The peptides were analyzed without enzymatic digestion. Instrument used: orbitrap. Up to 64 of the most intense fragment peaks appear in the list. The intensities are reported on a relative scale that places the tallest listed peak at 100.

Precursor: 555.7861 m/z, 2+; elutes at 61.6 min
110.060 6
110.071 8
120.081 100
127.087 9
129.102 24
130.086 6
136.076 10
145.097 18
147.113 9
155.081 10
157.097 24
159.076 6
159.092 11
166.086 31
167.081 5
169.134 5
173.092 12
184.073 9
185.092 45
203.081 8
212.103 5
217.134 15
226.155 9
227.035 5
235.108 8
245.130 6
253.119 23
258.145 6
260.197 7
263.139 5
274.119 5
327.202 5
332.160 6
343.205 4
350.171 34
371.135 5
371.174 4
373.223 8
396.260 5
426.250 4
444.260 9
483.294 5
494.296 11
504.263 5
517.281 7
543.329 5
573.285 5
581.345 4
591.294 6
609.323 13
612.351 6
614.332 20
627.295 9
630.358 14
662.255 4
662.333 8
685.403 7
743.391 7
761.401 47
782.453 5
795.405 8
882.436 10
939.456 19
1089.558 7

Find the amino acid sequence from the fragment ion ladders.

The 2+ precursor at m/z 555.7861 corresponds to a neutral mass of 1109.558 Da.

Here is the y series, read from the C-terminus and starting from water plus a proton (19.018):
y1 166.086: +147.068 = F
y2 253.119: +87.033 = S
y3 350.171: +97.052 = P
Beyond the last y ion, up to the whole peptide (MH+): 760.39 = an unassigned stretch

Series: b; read from: N-terminus; start: a proton (1.007):
b2 245.130: +244.123 = maybe F + P, or L/I + M; order not shown
b3 373.223: +128.093 = K
b4 444.260: +71.037 = A
b5 543.329: +99.069 = V
b6 630.358: +87.029 = S
b7 761.401: +131.043 = M
MH+ - H2O - last b ion: 331.15 = an unassigned stretch

From these steps alone: {244.123}KAVSMPSF.

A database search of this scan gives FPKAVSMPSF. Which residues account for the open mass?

244.123 = FP (calculated 244.121)
Total: 1109.558 Da calculated, 1109.558 Da from the precursor.

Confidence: 0.99
Peak annotations: 166.09 [y1], 253.12 [y2], 350.17 [y3], 245.13 [b2], 373.22 [b3], 444.26 [b4], 543.33 [b5], 630.36 [b6], 761.40 [b7], 235.11 [y2-H2O], 332.16 [y3-H2O], 426.25 [b4-H2O], 612.35 [b6-H2O], 743.39 [b7-H2O], 217.13 [a2], 157.10 [internal-PS-CO], 167.08 [internal-PS-H2O], 185.09 [internal-PS], 226.16 [internal-PK], 258.15 [internal-AVS], 396.26 [internal-PKAV], 483.29 [internal-PKAVS], 614.33 [internal-PKAVSM], 120.08 [imm. F]
Probably mixed in: ATGSWDSFLK, charge 2, m/z 556.27; its peaks: 147.11 [y1], 173.09 [b2], 260.20 [y2], 494.30 [y4], 609.32 [y5], 795.41 [y6], 882.44 [y7], 939.46 [y8]